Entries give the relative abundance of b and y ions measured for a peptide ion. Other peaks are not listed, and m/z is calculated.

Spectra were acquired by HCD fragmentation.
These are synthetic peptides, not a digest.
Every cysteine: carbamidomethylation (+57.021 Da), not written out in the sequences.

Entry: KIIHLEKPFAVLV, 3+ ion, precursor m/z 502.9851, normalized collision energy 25
118.086 265 y1
231.170 387 y2
242.186 14 b2
246.668 8 b4++
303.210 7 b5++
330.239 9 y3
355.270 40 b3
367.732 8 b6++
431.779 10 b7++
492.329 70 b4
553.840 17 b9++
589.358 107 b10++
605.413 50 b5
633.384 10 y11++
638.892 999 b11++
689.926 24 y12++
695.434 669 b12++
734.456 43 b6
862.551 12 b7

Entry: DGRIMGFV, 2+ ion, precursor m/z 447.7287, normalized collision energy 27
118.086 424 y1
265.155 127 y2
315.655 28 b6++
322.176 14 y3
329.157 38 b3
389.189 20 b7++
442.241 43 b4
573.281 176 b5
630.303 552 b6
777.371 999 b7

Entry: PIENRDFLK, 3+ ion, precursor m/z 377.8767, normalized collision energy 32
147.113 999 y1
204.136 10 y3++
211.144 190 b2
260.197 185 y2
305.669 32 b5++
340.187 42 b3
363.182 776 b6++
396.722 149 y6++
407.265 117 y3
436.717 111 b7++
461.243 272 y7++
517.785 360 y8++
678.393 26 y5
725.358 237 b6
792.436 197 y6
872.426 123 b7
921.479 222 y7

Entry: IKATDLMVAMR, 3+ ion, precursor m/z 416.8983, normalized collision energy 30
175.119 251 y1
238.636 39 y4++
242.186 35 b2
265.153 21 b5++
306.159 163 y2
313.223 19 b3
377.197 781 y3
414.271 8 b4
418.212 7 y7++
476.265 999 y4
529.298 208 b5
568.302 22 y10++
607.305 237 y5
642.382 206 b6
720.390 10 y6
773.423 100 b7
835.416 8 y7

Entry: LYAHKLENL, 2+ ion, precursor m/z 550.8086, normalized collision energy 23
132.102 45 y1
246.145 182 y2
277.155 525 b2
348.192 127 b3
377.216 70 y6++
412.735 851 y7++
428.240 70 b7++
485.251 482 b4
485.261 482 b8++
488.271 36 y4
494.267 911 y8++
613.346 58 b5
616.366 241 y5
726.430 93 b6
753.425 454 y6
824.462 999 y7
855.472 346 b7
969.515 54 b8
987.526 148 y8

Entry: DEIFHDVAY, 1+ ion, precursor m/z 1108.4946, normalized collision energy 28
245.077 61 b2
358.161 130 b3
505.229 62 b4
604.273 362 y5
642.288 308 b5
751.341 119 y6
757.315 999 b6
856.384 792 b7
864.425 50 y7
927.421 522 b8
993.468 39 y8

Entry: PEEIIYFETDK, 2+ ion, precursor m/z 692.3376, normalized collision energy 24
147.113 303 y1
227.103 812 b2
356.145 734 b3
363.187 159 y3
469.229 662 b4
492.230 189 y4
582.313 292 b5
639.298 240 y5
802.362 788 y6
915.446 999 y7
1028.530 515 y8
1157.573 781 y9
1286.615 374 y10

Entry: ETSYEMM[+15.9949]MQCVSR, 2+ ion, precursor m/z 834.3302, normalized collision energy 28
175.119 201 y1
231.098 119 b2
262.151 562 y2
318.130 93 b3
361.219 187 y3
481.193 77 b4
521.250 625 y4
529.716 146 y8++
610.235 115 b5
649.309 577 y5
719.285 111 y11++
780.349 756 y6
927.385 750 y7
1058.425 999 y8
1187.468 790 y9
1350.531 177 y10
1437.563 164 y11

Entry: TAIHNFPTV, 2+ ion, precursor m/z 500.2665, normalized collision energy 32
110.071 128 immonium H
118.086 282 y1
173.092 168 b2
219.134 149 y2
269.143 25 b5++
316.187 234 y3
342.677 24 b6++
391.203 48 b7++
423.235 149 b4
441.727 25 b8++
463.255 22 y4
537.278 362 b5
684.346 999 b6
714.357 29 y6
882.447 52 b8

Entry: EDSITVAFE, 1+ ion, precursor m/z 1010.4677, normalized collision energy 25
295.129 752 y2
332.109 333 b3
366.166 373 y3
445.193 601 b4
465.234 331 y4
546.241 548 b5
566.282 722 y5
645.309 999 b6
716.346 962 b7
863.415 479 b8

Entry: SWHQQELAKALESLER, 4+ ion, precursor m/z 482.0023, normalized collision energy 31
175.119 320 y1
209.126 50 y3++
252.642 52 y4++
270.122 79 b4++
274.119 73 b2
304.162 570 y2
334.151 60 b5++
398.672 67 b6++
411.178 182 b3
417.246 399 y3
473.272 253 y8++
504.278 999 y4
508.790 305 y9++
539.236 168 b4
551.297 193 y14+++
565.332 203 y10++
590.299 183 b10++
613.323 87 y15+++
629.854 147 y11++
633.320 490 y5
646.841 22 b11++
667.295 135 b5
711.362 25 b12++
746.404 442 y6
757.912 49 y13++
796.337 197 b6
817.441 739 y7
909.421 65 b7
945.536 113 y8
980.458 162 b8
1016.573 46 y9

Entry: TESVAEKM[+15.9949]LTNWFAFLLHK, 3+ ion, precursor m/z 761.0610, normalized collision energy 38
147.113 160 y1
231.098 999 b2
284.172 932 y2
318.130 391 b3
397.256 364 y3
417.198 22 b4
438.261 19 y7++
488.235 18 b5
510.340 216 y4
553.774 17 b10++
617.278 51 b6
657.408 293 y5
728.445 492 y6
745.373 82 b7
875.514 435 y7
892.408 79 b8
1005.492 54 b9
1061.593 179 y8
1106.540 27 b10
1175.636 116 y9
1220.583 107 b11
1276.684 117 y10
1389.768 67 y11

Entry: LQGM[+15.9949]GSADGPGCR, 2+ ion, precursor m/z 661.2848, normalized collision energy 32
175.119 78 y1
242.150 610 b2
299.171 191 b3
446.207 94 b4
489.224 152 y4
512.203 69 y10++
540.714 108 y11++
546.245 840 y5
604.743 111 y12++
661.272 771 y6
732.309 202 y7
819.341 166 y8
876.363 583 y9
1023.398 83 y10
1080.420 999 y11

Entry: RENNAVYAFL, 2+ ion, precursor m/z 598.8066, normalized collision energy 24
132.102 56 y1
279.170 438 y2
286.151 4 b2
293.141 13 b5++
342.675 69 b6++
350.207 53 y3
424.206 425 b7++
459.725 519 b8++
513.271 64 y4
585.274 48 b5
612.339 11 y5
683.376 2 y6
684.342 391 b6
847.406 308 b7
918.443 999 b8
1065.511 140 b9